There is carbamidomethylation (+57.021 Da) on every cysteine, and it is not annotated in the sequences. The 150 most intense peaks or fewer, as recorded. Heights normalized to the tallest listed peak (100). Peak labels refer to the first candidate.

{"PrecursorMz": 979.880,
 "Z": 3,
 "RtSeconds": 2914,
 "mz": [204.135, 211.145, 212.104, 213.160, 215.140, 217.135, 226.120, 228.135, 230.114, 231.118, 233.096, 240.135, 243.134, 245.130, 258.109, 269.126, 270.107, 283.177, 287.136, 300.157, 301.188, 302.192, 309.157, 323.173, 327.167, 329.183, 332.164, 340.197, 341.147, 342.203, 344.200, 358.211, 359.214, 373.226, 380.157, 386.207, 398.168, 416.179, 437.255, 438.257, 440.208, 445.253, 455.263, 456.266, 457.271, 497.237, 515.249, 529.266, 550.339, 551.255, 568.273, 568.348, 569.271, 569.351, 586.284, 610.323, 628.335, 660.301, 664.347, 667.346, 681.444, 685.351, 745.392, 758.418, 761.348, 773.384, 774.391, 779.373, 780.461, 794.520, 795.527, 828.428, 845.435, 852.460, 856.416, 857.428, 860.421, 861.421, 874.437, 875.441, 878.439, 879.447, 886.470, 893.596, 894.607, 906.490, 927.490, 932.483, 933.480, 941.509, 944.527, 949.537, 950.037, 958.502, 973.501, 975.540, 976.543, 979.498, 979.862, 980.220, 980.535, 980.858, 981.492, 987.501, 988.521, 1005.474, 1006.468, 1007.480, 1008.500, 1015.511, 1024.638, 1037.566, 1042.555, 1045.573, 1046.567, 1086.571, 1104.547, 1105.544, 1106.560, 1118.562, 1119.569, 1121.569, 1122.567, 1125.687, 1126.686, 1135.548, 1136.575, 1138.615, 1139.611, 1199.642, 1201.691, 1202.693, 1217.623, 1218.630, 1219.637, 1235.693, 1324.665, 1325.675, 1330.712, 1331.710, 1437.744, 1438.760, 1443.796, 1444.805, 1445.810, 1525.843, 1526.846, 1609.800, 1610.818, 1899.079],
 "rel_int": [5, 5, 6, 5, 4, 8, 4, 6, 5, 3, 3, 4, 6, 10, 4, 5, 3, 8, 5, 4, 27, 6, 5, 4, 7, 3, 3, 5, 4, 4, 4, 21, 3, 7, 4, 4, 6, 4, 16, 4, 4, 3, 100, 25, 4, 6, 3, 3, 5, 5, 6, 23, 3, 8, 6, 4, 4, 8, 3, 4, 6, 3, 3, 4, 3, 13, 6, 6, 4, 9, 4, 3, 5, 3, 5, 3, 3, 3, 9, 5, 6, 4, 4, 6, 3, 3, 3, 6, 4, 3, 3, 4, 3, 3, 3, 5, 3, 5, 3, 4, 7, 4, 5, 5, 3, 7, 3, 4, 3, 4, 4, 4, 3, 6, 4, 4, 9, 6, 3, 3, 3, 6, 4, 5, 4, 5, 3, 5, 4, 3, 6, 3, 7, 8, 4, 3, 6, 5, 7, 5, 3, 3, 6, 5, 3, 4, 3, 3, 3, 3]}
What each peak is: 204.135 is y2+ +GK; 301.188 is y3+ +P; 358.211 is y4+ +G; 455.263 is y5+ +P; 228.135 is y5++; 568.348 is y6+ +L; 794.520 is y8+ +LI; 893.596 is y9+ +V; 949.537 is y18++; 300.157 is b3+ +VAE; 586.284 is b6+ +GTQ; 685.351 is b7+ +V; 927.490 is b9+ +LE; 283.177 is y3-H2O+; 340.197 is y4-H2O+; 568.273 is b6-H2O+; 667.346 is b7-H2O+; 212.104 is internal GPG; 258.109 is internal AEG; 269.126 is internal GTQ-H2O; 287.136 is internal GTQ; 309.157 is internal PGPG; 329.183 is internal TQV; 342.203 is internal VLE; 373.226 is internal PFK; 386.207 is internal GTQV; 416.179 is internal EGTQ; 302.192 is y3+ isotope; 359.214 is y4+ isotope; 456.266 is y5+ isotope; 457.271 is y5+ 2nd isotope; 569.271 is b6-H2O+ isotope; 569.351 is y6+ isotope; 795.527 is y8+ isotope; 894.607 is y9+ isotope; 950.037 is y18++ isotope
Peptide call: VAEGTQVLELPFKGVDITM(ox)VLILPGPGK
P(correct): 85%
Next best: anything else, probability 15%
Modified residues: oxidation on M19 | Chemical formula: C135H225N31O39S | Share of listed intensity explained: 40% | Backbone bonds with an ion: 12 of 27 | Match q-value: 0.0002 | Taxon: Cavia porcellus | Precursor neutral mass: 2936.618 Da | Order taken from the database: V1-E3, G4-Q6, L8-E9, P11-M19, G27-K28

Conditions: The study covers Rattus norvegicus and Cavia porcellus. Whole cochlea protein extraction, SDS-PAGE separation (about 90 µg protein), in-gel trypsin digestion of gel slices; nanoLC (UltiMate 3000) on Q Exactive Orbitrap, data-dependent top-10 MS/MS, label-free. Enzyme: trypsin. Instrument used: Q Exactive. Fragmentation used: HCD.